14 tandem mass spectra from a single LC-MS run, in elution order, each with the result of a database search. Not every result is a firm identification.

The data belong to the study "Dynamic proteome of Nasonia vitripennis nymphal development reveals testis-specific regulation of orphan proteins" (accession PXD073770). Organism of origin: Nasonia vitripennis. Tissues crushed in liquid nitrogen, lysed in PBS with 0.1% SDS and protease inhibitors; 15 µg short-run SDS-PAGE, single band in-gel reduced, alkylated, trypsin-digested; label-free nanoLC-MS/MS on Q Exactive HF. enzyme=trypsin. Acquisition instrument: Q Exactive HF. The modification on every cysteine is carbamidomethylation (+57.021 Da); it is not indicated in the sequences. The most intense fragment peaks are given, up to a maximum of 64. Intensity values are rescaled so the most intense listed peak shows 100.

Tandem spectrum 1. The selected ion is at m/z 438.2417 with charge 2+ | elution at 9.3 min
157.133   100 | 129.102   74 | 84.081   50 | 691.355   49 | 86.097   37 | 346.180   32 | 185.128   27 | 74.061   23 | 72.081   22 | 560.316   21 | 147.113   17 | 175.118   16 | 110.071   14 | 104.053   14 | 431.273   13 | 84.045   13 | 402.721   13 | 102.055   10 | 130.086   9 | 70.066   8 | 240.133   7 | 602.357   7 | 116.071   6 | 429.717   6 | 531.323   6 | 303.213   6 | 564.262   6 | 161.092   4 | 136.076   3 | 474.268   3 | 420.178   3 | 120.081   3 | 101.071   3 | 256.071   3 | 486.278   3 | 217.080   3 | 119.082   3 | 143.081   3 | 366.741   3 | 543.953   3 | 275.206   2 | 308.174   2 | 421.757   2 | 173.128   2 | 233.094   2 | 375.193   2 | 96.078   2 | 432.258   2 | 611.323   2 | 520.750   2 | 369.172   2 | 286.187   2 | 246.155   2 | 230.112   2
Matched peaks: a2 = 157.13, imm K-NH3 = 84.08, y5 = 691.36, imm L/I = 86.10, y5(2+) = 346.18, b2 = 185.13, y4 = 560.32, y1 = 175.12, imm M = 104.05, y3 = 431.27, imm E-H2O = 84.05, y6(2+) = 402.72, imm E = 102.06, y2 = 303.21, imm Q = 101.07, y2-NH3 = 286.19
Possible identities:
- AIMEQKR - 0.99
Molecular formula: C36H66N12O11S
Calculated monoisotopic mass: 874.4695 Da
Cleavages seen: 6 of 6
Measured neutral mass: 874.469 Da

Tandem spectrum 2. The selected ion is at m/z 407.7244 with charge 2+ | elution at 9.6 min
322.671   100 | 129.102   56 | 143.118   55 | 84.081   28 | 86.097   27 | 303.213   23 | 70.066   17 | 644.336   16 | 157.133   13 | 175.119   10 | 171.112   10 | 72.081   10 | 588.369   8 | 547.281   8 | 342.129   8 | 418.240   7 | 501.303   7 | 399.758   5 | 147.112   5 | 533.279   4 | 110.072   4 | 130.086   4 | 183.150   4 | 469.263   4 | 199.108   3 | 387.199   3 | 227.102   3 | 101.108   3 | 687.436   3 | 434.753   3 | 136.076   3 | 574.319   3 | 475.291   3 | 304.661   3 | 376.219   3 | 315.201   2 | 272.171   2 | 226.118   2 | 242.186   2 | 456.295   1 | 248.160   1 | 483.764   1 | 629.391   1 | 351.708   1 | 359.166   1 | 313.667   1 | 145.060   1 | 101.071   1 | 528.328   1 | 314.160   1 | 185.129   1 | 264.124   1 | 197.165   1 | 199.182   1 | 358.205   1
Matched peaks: y5(2+) = 322.67, a2 = 143.12, imm K-NH3 = 84.08, imm L/I = 86.10, y2 = 303.21, imm P = 70.07, y5 = 644.34, y1 = 175.12, b2 = 171.11, y4 = 547.28, internal PED = 342.13, y3 = 418.24, internal PE-CO = 199.11, internal PE = 227.10, imm K = 101.11, y5-H2O(2+) = 313.67, y5-NH3(2+) = 314.16
Possible identities:
- GLPEDKR - 0.99
Molecular formula: C34H59N11O12
Calculated monoisotopic mass: 813.4345 Da
Cleavages seen: 5 of 6
Measured neutral mass: 813.434 Da

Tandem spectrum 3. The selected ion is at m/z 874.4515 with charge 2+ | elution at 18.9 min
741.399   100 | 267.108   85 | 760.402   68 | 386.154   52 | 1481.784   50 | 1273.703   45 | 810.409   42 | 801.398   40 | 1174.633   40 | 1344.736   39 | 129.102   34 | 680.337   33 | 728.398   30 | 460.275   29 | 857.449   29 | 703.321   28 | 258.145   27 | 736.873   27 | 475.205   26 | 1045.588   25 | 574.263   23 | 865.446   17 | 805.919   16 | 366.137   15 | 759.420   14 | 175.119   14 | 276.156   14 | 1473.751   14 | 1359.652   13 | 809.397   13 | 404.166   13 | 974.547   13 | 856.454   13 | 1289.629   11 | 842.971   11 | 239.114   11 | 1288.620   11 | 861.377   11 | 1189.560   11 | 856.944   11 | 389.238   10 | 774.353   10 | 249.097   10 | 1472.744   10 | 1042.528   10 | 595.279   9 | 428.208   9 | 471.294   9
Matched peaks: y14(2+) = 741.40, b2 = 267.11, b3-H2O = 386.15, y14 = 1481.78, y12 = 1273.70, b15(2+) = 801.40, y11 = 1174.63, y13 = 1344.74, y1-H2O = 129.10, b13(2+) = 680.34, y4 = 460.28, b6 = 703.32, y2-H2O = 258.15, b14(2+) = 736.87, b4 = 475.21, y10 = 1045.59, b5 = 574.26, prec-H2O(2+) = 865.45, y15(2+) = 805.92, y7 = 759.42, y2 = 276.16, b14 M+1 = 1473.75, b13 = 1359.65, b3 = 404.17, y9 = 974.55, b12 M+1 = 1289.63, a2 = 239.11, b12 = 1288.62, b8 = 861.38, b11 = 1189.56, y3 = 389.24, b7 = 774.35, b2-H2O = 249.10, b14 = 1472.74, b11(2+) = 595.28
Possible identities:
- HEHAVEASKAEVAIEK - 0.99
Molecular formula: C75H122N22O26
Calculated monoisotopic mass: 1746.8901 Da
Cleavages seen: 14 of 15
Measured neutral mass: 1746.888 Da

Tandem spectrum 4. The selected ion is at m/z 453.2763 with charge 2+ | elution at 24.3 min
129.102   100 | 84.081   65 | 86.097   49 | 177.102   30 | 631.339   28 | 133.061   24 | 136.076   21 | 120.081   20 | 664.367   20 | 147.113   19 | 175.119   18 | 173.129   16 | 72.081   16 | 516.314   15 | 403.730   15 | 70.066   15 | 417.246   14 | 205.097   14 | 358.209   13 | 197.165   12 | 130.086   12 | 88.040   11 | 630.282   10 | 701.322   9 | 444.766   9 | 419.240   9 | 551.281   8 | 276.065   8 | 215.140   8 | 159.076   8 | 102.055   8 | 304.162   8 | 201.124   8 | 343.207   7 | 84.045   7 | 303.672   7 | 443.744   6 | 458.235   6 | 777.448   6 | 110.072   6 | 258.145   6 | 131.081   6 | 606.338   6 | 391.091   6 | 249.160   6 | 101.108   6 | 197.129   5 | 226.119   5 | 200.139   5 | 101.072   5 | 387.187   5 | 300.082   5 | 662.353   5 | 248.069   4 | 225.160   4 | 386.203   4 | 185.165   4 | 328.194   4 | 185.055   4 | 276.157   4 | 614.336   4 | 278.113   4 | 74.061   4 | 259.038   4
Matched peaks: y1-H2O = 129.10, imm K-NH3 = 84.08, imm L/I = 86.10, imm F = 120.08, y5 = 664.37, y1 = 147.11, y1-NH3 = 130.09, prec-NH3(2+) = 444.77, y4 = 551.28, imm E = 102.06, imm E-H2O = 84.05, y6 = 777.45, y2-H2O = 258.15, a1 = 101.11, imm Q = 101.07, y3-NH3 = 387.19, b2-NH3 = 225.16, y3-H2O = 386.20, y2 = 276.16
Possible identities:
- KILFQEK - 0.99
Molecular formula: C43H72N10O11
Calculated monoisotopic mass: 904.5382 Da
Cleavages seen: 5 of 6
Measured neutral mass: 904.538 Da
Probable second peptide in the scan: DCDVIER, charge 2, m/z 453.70; its peaks: y1 = 175.12, b2 = 276.07, y2 = 304.16, b3 = 391.09, y3 = 417.25, y4 = 516.31, y5 = 631.34

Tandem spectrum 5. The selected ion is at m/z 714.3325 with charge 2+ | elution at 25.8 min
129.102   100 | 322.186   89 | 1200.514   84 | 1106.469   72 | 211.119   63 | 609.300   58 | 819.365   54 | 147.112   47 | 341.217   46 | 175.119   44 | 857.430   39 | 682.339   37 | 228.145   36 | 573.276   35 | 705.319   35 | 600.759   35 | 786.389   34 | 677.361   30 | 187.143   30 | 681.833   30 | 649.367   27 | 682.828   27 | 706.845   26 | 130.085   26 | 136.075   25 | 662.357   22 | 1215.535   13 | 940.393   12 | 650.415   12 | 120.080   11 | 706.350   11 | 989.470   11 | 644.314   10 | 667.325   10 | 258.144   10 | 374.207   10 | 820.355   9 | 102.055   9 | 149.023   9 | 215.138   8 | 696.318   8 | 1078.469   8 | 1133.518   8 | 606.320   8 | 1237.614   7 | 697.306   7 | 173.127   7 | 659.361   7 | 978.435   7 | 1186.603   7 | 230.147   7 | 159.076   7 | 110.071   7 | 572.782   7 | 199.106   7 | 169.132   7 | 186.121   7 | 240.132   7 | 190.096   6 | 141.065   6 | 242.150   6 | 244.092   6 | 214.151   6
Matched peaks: y2 = 322.19, y10 = 1200.51, b10 = 1106.47, b2-NH3 = 211.12, y5 = 609.30, b7 = 819.37, y1 = 175.12, b2 = 228.15, prec-H2O(2+) = 705.32, y10(2+) = 600.76, imm Y = 136.08, y8 = 940.39, imm F = 120.08, imm E = 102.06, internal SA = 159.08, internal SA-H2O = 141.07
Possible identities:
- ARPYSEDSAEFR - 0.90
Molecular formula: C61H90N18O22
Calculated monoisotopic mass: 1426.6477 Da
Cleavages seen: 5 of 11
Measured neutral mass: 1426.650 Da

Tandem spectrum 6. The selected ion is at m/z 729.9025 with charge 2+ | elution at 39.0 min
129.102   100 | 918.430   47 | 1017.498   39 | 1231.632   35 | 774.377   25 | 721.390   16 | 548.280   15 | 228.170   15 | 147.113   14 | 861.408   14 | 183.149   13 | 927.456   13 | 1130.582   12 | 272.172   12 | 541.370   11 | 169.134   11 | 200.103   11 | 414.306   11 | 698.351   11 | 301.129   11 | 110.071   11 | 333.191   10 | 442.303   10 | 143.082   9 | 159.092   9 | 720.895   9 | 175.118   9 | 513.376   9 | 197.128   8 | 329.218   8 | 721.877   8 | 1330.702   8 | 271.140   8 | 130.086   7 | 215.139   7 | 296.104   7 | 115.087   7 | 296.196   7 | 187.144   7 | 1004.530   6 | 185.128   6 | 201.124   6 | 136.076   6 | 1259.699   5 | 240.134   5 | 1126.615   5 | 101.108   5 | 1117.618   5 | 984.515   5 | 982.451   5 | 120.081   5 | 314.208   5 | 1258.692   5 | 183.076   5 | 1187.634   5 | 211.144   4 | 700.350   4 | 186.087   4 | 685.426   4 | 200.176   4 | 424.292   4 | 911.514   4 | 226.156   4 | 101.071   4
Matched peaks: y1-H2O = 129.10, y8 = 918.43, y9 = 1017.50, y11 = 1231.63, y6 = 774.38, prec-NH3(2+) = 721.39, y4 = 548.28, b2 = 228.17, y1 = 147.11, y7 = 861.41, y10 = 1130.58, b5 = 541.37, a4 = 414.31, y2 = 333.19, b4 = 442.30, imm W = 159.09, prec-H2O(2+) = 720.90, a5 = 513.38, internal TI-H2O = 197.13, b3 = 329.22, y12 = 1330.70, y1-NH3 = 130.09, internal TI = 215.14, internal VTI-H2O = 296.20, internal TI-CO = 187.14, internal VT = 201.12, b11 = 1126.62, a1 = 101.11, internal VTI = 314.21, b2-NH3 = 211.14, b7 = 685.43, a2 = 200.18, b4-H2O = 424.29, b9 = 911.51, imm Q = 101.07
Possible identities:
- KVTIVGSPESQWK - 0.99
Molecular formula: C66H107N17O20
Calculated monoisotopic mass: 1457.7878 Da
Cleavages seen: 10 of 12
Measured neutral mass: 1457.790 Da

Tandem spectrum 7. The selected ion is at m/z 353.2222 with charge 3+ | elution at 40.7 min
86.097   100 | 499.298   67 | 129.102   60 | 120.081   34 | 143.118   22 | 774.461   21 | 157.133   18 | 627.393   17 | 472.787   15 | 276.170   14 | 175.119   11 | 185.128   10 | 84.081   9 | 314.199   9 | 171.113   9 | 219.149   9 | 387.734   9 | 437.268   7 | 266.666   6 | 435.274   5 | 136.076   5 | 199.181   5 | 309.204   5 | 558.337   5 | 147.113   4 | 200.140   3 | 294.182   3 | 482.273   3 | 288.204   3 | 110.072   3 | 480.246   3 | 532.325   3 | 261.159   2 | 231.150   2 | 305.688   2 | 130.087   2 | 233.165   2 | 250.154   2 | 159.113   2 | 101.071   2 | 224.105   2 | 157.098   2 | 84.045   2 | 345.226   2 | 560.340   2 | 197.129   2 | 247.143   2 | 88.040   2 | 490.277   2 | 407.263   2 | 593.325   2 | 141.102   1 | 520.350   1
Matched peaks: imm L/I = 86.10, y4 = 499.30, imm F = 120.08, internal AV-CO = 143.12, y6 = 774.46, a2 = 157.13, y5 = 627.39, y8(2+) = 472.79, internal FK = 276.17, y1 = 175.12, b2 = 185.13, imm K-NH3 = 84.08, y5(2+) = 314.20, internal AV = 171.11, internal VF-CO = 219.15, y6(2+) = 387.73, y7(2+) = 437.27, y4-NH3 = 482.27, y2 = 288.20, y5-NH3(2+) = 305.69, y4(2+) = 250.15, internal VF = 247.14
Possible identities:
- IAVFKPNLR - 0.99
Molecular formula: C50H84N14O11
Calculated monoisotopic mass: 1056.6444 Da
Cleavages seen: 7 of 8
Measured neutral mass: 1056.645 Da

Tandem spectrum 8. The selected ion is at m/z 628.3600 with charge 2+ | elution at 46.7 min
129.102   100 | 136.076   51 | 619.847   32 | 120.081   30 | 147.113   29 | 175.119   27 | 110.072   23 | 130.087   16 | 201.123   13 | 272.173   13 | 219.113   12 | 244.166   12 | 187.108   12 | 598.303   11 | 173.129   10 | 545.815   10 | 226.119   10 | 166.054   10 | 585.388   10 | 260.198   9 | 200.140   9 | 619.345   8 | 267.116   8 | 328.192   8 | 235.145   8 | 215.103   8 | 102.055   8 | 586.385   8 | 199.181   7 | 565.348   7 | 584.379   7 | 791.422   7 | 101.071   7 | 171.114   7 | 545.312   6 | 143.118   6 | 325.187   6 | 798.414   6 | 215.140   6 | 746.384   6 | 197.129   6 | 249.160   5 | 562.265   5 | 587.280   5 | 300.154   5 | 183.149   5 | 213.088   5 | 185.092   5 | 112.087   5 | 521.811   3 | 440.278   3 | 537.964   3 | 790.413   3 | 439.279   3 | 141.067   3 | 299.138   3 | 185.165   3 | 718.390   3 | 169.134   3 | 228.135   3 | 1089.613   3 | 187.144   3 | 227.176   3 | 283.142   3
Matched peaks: prec-NH3(2+) = 619.85, y1 = 175.12, prec-H2O(2+) = 619.35, y3-NH3 = 328.19, imm E = 102.06, imm Q = 101.07, b7 = 798.41, imm R-NH3 = 112.09
Possible identities:
- RAELEQALGIR - 0.60
- another sequence or form - 0.40
Measured neutral mass: 1254.705 Da

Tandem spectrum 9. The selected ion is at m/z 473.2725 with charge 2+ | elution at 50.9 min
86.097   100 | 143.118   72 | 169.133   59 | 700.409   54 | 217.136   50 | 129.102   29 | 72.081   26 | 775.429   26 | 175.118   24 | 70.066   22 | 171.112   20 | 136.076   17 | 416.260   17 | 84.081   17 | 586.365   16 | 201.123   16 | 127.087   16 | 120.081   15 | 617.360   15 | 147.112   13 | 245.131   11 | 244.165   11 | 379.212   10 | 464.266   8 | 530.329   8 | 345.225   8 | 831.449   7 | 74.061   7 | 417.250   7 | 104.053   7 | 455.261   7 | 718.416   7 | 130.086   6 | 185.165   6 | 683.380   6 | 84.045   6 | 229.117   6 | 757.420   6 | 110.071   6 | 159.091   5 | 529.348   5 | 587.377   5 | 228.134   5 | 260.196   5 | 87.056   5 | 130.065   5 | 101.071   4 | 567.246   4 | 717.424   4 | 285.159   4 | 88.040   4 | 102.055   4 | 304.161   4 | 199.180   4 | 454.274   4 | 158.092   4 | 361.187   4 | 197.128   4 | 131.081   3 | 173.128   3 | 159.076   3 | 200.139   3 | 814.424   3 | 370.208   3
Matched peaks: imm L/I = 86.10, a2 = 143.12, y7 = 775.43, y1 = 175.12, b2 = 171.11, internal SL = 201.12, y5 = 617.36, y7-H2O(2+) = 379.21, prec-H2O(2+) = 464.27, y4 = 530.33, imm T = 74.06, imm E-H2O = 84.05, y7-H2O = 757.42, b3 = 228.13, imm E = 102.06, y2 = 304.16, y1-NH3 = 158.09, internal GT-CO = 131.08, internal SL-CO = 173.13, internal GT = 159.08, a3 = 200.14
Possible identities:
- GLGTSLLER - 0.99
Molecular formula: C40H72N12O14
Calculated monoisotopic mass: 944.5291 Da
Cleavages seen: 6 of 8
Measured neutral mass: 944.530 Da

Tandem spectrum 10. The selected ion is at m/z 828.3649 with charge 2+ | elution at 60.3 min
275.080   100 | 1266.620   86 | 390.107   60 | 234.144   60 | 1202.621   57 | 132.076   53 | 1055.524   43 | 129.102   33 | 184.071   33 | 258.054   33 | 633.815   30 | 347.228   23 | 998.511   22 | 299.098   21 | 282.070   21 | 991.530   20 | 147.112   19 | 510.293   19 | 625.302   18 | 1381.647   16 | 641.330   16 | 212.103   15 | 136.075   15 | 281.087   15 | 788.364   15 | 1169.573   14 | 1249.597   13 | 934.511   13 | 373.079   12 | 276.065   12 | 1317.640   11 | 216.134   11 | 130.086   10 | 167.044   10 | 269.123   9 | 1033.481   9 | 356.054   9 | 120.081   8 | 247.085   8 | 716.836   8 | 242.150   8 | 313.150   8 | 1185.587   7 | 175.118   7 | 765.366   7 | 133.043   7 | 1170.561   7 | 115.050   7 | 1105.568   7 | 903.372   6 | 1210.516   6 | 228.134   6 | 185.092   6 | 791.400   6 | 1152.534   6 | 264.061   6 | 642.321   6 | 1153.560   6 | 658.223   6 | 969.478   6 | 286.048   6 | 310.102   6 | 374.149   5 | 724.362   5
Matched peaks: b2 = 275.08, y11 = 1266.62, b3 = 390.11, y2 = 234.14, y11-CH4SO = 1202.62, y9 = 1055.52, y1-H2O = 129.10, b2-NH3 = 258.05, y11(2+) = 633.82, y3 = 347.23, y8 = 998.51, y9-CH4SO = 991.53, y1 = 147.11, y4 = 510.29, y11-NH3(2+) = 625.30, y12 = 1381.65, y5 = 641.33, internal PN = 212.10, imm Y = 136.08, y6 = 788.36, y10 = 1169.57, y11-NH3 = 1249.60, y8-CH4SO = 934.51, b3-NH3 = 373.08, internal CD = 276.07, y12-CH4SO = 1317.64, y2-H2O = 216.13, y1-NH3 = 130.09, internal PNG = 269.12, a2 = 247.09, internal PLM[Oxidation]MYI = 765.37, imm C(cam) = 133.04, y10-CH4SO = 1105.57, y10-NH3 = 1152.53, b6 = 658.22
Possible identities:
- NCDPNGPLM[Oxidation]MYISK - 0.95
Molecular formula: C69H110N18O23S3
Calculated monoisotopic mass: 1654.7153 Da
Cleavages seen: 11 of 13
Measured neutral mass: 1654.715 Da

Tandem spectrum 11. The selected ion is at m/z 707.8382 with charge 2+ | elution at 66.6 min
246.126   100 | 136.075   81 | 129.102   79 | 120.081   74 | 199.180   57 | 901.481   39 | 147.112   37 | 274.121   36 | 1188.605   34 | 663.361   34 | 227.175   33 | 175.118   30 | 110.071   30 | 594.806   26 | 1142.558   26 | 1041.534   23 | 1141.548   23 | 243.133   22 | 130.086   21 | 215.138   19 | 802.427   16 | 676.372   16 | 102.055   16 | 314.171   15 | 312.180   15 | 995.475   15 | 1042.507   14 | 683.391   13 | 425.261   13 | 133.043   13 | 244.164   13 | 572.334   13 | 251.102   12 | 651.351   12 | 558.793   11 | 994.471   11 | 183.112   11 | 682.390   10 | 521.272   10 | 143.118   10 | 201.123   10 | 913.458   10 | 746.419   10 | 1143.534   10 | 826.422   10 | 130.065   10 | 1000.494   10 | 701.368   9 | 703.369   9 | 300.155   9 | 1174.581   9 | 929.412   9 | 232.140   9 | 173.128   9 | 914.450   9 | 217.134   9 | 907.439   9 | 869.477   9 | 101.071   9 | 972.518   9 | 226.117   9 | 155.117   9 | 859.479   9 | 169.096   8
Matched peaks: a2 = 246.13, y1-H2O = 129.10, imm F = 120.08, y1 = 147.11, b2 = 274.12, y11 M+1 = 1142.56, y11 = 1141.55, y1-NH3 = 130.09, y6 = 676.37, imm E = 102.06, a1 = 133.04, y10 = 994.47, y9 = 907.44
Possible identities:
- CIFSSGSPFGEVK - 0.90
Molecular formula: C63H95N15O20S
Calculated monoisotopic mass: 1413.6599 Da
Cleavages seen: 5 of 12
Measured neutral mass: 1413.662 Da

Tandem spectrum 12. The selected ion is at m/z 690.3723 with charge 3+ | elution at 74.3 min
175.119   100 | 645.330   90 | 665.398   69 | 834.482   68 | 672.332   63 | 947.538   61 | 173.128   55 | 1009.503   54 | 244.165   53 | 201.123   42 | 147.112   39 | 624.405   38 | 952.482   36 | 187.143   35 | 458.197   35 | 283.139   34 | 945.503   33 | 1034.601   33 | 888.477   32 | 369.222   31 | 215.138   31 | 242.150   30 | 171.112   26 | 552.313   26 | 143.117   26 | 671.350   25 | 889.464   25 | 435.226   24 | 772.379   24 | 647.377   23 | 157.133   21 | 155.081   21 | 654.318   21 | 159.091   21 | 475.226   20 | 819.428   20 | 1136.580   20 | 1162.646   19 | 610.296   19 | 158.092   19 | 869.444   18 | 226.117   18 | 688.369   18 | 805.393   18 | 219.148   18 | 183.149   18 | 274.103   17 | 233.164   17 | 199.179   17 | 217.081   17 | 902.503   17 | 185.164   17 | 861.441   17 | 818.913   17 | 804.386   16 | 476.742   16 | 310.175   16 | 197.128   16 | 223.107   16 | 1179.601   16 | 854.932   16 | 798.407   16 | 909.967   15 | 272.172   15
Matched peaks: y13-H2O(2+) = 645.33, b6 = 665.40, b10 = 947.54, y9 = 1009.50, y1 = 147.11, y8 = 952.48, internal PGAG = 283.14, y9-CH4SO = 945.50, y8-CH4SO = 888.48, internal AGI = 242.15, b5 = 552.31, b6-H2O = 647.38, internal PGA = 226.12, y8(2+) = 476.74, y11 = 1179.60
Possible identities:
- HTVTLLPGAGIGPELM[Oxidation]GYVK - 0.90
Molecular formula: C94H153N23O27S
Calculated monoisotopic mass: 2068.1027 Da
Cleavages seen: 7 of 19
Measured neutral mass: 2068.095 Da

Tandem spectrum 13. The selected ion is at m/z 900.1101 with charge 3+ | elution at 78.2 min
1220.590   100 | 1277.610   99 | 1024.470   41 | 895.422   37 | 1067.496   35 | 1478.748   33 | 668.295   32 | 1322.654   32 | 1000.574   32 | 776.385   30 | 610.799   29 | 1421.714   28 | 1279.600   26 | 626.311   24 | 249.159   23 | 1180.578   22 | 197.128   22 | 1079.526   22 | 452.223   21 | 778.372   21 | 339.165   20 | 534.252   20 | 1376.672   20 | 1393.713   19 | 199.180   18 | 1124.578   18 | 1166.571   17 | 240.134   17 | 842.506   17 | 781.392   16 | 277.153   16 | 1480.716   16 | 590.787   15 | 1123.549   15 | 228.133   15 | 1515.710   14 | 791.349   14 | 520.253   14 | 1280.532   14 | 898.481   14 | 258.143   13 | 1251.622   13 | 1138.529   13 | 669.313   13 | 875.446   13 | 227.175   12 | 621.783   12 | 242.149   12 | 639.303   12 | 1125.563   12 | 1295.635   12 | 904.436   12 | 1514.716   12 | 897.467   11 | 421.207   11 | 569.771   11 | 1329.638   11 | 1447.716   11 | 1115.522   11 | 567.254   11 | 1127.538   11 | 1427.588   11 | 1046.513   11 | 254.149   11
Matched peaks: y10 = 1220.59, y11 = 1277.61, y8 = 1024.47, y7 = 895.42, b8 = 1067.50, b13 = 1478.75, y5 = 668.30, b11 = 1322.65, y10(2+) = 610.80, b12 = 1421.71, b10(2+) = 626.31, a2 = 249.16, b9 = 1180.58, internal PV = 197.13, y3 = 452.22, b8(2+) = 534.25, y12 = 1376.67, y6 = 781.39, b2 = 277.15, b9(2+) = 590.79, y9 = 1123.55, internal NL = 228.13, b10 = 1251.62, internal AAV = 242.15, y11(2+) = 639.30, y13 = 1447.72, y4 = 567.25, internal VGP = 254.15
Possible identities:
- YIYDRCPVIAAVGPVENLTDYNR - 0.90
Molecular formula: C120H184N32O37S
Calculated monoisotopic mass: 2697.3221 Da
Cleavages seen: 14 of 22
Measured neutral mass: 2697.308 Da

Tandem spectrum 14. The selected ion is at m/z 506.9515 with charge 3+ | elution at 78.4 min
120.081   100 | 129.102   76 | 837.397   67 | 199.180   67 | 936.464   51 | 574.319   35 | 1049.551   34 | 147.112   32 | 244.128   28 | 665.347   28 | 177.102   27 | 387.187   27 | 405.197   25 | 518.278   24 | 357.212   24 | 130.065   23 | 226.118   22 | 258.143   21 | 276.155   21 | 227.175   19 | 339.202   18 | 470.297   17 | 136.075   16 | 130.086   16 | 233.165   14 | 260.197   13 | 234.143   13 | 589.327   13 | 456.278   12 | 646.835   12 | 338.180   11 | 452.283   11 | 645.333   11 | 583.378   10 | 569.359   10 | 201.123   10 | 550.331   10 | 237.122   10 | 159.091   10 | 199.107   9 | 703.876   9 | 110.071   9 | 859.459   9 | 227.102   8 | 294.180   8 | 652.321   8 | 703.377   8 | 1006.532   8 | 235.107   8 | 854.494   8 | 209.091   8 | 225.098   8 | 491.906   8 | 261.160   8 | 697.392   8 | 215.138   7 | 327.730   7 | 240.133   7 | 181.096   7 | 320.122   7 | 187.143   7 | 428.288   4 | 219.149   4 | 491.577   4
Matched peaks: imm F = 120.08, y1-H2O = 129.10, y7 = 837.40, a2 = 199.18, y8 = 936.46, y9 = 1049.55, y1 = 147.11, internal DK = 244.13, y5 = 665.35, y3-H2O = 387.19, y3 = 405.20, y4 = 518.28, internal LDK = 357.21, y2-H2O = 258.14, y2 = 276.16, b2 = 227.18, b4 = 470.30, y1-NH3 = 130.09, internal FI-CO = 233.17, y10(2+) = 589.33, internal DKLV = 456.28, y11(2+) = 646.84, b4-H2O = 452.28, b5 = 583.38, y12(2+) M+1 = 703.88, y12(2+) = 703.38, b8 = 854.49, internal FI = 261.16, internal GDF = 320.12
Possible identities:
- LLDKLVGDFIEEK - 0.99
Molecular formula: C70H115N15O22
Calculated monoisotopic mass: 1517.8341 Da
Cleavages seen: 11 of 12
Measured neutral mass: 1517.833 Da